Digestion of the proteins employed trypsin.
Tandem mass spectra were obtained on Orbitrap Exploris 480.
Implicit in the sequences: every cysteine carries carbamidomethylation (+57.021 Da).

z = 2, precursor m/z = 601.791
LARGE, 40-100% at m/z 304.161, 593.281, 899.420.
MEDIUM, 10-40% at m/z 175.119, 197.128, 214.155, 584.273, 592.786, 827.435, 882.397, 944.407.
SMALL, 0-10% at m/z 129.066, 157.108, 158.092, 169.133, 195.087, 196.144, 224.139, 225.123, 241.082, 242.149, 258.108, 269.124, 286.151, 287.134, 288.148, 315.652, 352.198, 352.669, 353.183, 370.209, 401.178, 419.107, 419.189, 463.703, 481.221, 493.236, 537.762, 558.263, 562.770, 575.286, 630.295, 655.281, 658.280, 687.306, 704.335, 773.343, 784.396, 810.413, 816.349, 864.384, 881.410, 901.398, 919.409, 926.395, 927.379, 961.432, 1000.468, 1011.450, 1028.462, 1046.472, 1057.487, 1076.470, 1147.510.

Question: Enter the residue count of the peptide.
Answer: A total of 9 residues.

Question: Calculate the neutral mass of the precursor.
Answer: The neutral mass is 1201.567 Da, from (m/z − 1.00728) × 2.

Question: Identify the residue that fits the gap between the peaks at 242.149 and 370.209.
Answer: The observed gap, 128.060, agrees with the residue mass of glutamine (Q), 128.059.

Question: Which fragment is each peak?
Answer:
157.108,y(1)-H2O
158.092,y(1)-NH3
175.119,y(1)
214.155,a(2)
224.139,b(2)-H2O
225.123,b(2)-NH3
242.149,b(2)
258.108,int(QE)
286.151,y(2)-H2O
287.134,y(2)-NH3
288.148,y(4)++
304.161,y(2)
352.198,b(3)-H2O
352.669,y(5)++
353.183,b(3)-NH3
370.209,b(3)
401.178,y(3)-H2O
419.189,y(3)
481.221,y(7)++
537.762,y(8)++
558.263,y(4)-NH3
575.286,y(4)
592.786,precursor-H2O++
593.281,precursor-NH3++
687.306,y(5)-NH3
704.335,y(5)
784.396,b(6)
816.349,y(6)-NH3
881.410,b(7)-H2O
882.397,b(7)-NH3
899.420,b(7)
944.407,y(7)-NH3
961.432,y(7)
1000.468,a(8)
1028.462,b(8)
1057.487,y(8)-NH3

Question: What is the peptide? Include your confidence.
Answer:
#1 QIQEERDER [secure]